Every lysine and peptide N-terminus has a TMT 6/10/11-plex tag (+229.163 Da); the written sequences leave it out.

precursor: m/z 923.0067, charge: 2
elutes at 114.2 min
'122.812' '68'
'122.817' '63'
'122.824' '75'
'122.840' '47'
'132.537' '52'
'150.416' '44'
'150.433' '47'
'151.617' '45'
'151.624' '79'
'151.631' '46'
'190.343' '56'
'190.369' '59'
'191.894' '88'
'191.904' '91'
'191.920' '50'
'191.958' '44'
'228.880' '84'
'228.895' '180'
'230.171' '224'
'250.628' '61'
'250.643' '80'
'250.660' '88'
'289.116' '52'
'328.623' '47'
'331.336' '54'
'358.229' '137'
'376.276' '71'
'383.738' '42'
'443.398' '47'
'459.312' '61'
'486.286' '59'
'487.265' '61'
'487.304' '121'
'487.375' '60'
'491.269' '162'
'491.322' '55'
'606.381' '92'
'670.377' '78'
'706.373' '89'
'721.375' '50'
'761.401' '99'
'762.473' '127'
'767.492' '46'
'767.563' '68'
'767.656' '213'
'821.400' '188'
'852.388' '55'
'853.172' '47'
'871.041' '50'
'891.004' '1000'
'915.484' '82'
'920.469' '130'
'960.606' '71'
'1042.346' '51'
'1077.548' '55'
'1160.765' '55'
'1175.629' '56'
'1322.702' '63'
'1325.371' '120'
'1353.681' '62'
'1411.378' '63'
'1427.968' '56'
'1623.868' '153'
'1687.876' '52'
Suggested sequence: QQGYDVVGVFM[Oxidation]K
How sure: probable
Mods: oxidation on M11; Elemental formula: C78[13C]8H135N17[15N]2O23S; Calculated mass: 1843.9908 Da; Share of listed intensity explained: 41%; Bonds covered: 8 of 11; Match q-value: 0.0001; Source protein: tRNA-specific 2-thiouridylase MnmA (mnmA, A0AAX0K3T2); Observed mass: 1843.999 Da; Stretches of unproven order: G3-Y4, V7-V9
Peaks accounted for:
'122.812' '68' [?]
'122.817' '63' [?]
'122.824' '75' [?]
'122.840' '47' [?]
'132.537' '52' [?]
'150.416' '44' [?]
'150.433' '47' [?]
'151.617' '45' [?]
'151.624' '79' [?]
'151.631' '46' [?]
'190.343' '56' [?]
'190.369' '59' [?]
'191.894' '88' [?]
'191.904' '91' [?]
'191.920' '50' [?]
'191.958' '44' [?]
'228.880' '84' [?]
'228.895' '180' [?]
'230.171' '224' [intact tag]
'250.628' '61' [?]
'250.643' '80' [?]
'250.660' '88' [?]
'289.116' '52' [?]
'328.623' '47' [?]
'331.336' '54' [?]
'358.229' '137' [b1]
'376.276' '71' [y1]
'383.738' '42' [?]
'443.398' '47' [?]
'459.312' '61' [y2-CH4SO]
'486.286' '59' [b2]
'487.265' '61' [?]
'487.304' '121' [?]
'487.375' '60' [?]
'491.269' '162' [?]
'491.322' '55' [?]
'606.381' '92' [y3-CH4SO]
'670.377' '78' [y3]
'706.373' '89' [b4]
'721.375' '50' [?]
'761.401' '99' [?]
'762.473' '127' [y5-CH4SO]
'767.492' '46' [?]
'767.563' '68' [?]
'767.656' '213' [?]
'821.400' '188' [b5]
'852.388' '55' [?]
'853.172' '47' [?]
'871.041' '50' [?]
'891.004' '1000' [parent-CH4SO(2+)]
'915.484' '82' [?]
'920.469' '130' [b6]
'960.606' '71' [y7-CH4SO]
'1042.346' '51' [?]
'1077.548' '55' [?]
'1160.765' '55' [?]
'1175.629' '56' [b9]
'1322.702' '63' [b10]
'1325.371' '120' [?]
'1353.681' '62' [?]
'1411.378' '63' [?]
'1427.968' '56' [?]
'1623.868' '153' [?]
'1687.876' '52' [?]

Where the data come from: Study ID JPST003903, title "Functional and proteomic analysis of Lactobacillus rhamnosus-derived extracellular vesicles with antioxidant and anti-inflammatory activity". The sample was prepared from Lacticaseibacillus rhamnosus. Recorded for this sample: strain: BS-Pro-8 (KCTC 15876BP); material: bacterial vesicles (extracellular vesicles and cell-derived vesicles, pooled); method: TMT 6-plex, nano-LC C18, Orbitrap Exploris 480; tmt channels: extracellular vesicles and cell-derived vesicles. Proteins were cut into peptides with trypsin. Which fragmentation method? HCD.